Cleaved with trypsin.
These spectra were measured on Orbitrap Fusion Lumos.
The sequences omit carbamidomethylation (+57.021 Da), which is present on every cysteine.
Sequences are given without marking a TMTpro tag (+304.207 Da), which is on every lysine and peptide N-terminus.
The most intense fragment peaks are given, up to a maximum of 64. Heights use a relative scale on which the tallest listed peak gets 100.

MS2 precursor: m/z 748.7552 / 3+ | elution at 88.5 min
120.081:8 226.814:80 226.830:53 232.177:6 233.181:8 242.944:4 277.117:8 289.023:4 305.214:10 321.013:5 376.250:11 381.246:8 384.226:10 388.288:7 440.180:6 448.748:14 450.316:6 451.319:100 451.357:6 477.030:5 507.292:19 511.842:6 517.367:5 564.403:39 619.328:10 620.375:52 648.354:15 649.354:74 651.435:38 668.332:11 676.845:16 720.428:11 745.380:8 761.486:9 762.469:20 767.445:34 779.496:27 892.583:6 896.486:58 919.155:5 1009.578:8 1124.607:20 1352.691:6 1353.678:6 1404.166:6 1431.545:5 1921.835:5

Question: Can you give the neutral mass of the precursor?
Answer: Applying (m/z − 1.00728) × 3 yields 2243.244 Da.

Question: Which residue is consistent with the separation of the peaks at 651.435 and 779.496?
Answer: Measured gap 128.061 versus residue mass 128.059: a match to glutamine (Q).

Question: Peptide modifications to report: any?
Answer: Negative.

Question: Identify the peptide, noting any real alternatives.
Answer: {"AMLFELDNNIQSLK": "very high"}

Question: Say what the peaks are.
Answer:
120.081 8 immonium F
226.814 80 ?
226.830 53 ?
232.177 6 ?
233.181 8 ?
242.944 4 ?
277.117 8 int(FE)
289.023 4 ?
305.214 10 tag ion
321.013 5 ?
376.250 11 b1
381.246 8 y4-18^2
384.226 10 ?
388.288 7 ?
440.180 6 ?
448.748 14 ?
450.316 6 ?
451.319 100 y1
451.357 6 ?
477.030 5 ?
507.292 19 b2
511.842 6 ?
517.367 5 ?
564.403 39 y2
619.328 10 ?
620.375 52 b3
648.354 15 ?
649.354 74 ?
651.435 38 y3
668.332 11 ?
676.845 16 ?
720.428 11 ?
745.380 8 ?
761.486 9 y4-18
762.469 20 y4-17
767.445 34 b4
779.496 27 y4
892.583 6 y5
896.486 58 b5
919.155 5 ?
1009.578 8 b6
1124.607 20 b7
1352.691 6 b9
1353.678 6 ?
1404.166 6 ?
1431.545 5 ?
1921.835 5 ?

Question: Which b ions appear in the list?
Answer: b1, b2, b3, b4, b5, b6, b7 and b9.

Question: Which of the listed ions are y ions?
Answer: y1, y2, y3, y4 and y5.

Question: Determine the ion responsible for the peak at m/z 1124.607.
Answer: The peak at m/z 1124.607 is assigned to b7, which represents the first 7 residues (AMLFELD), charge 1+.

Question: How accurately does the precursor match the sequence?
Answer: A theoretical m/z of 748.7566 puts the error at -1.9 ppm.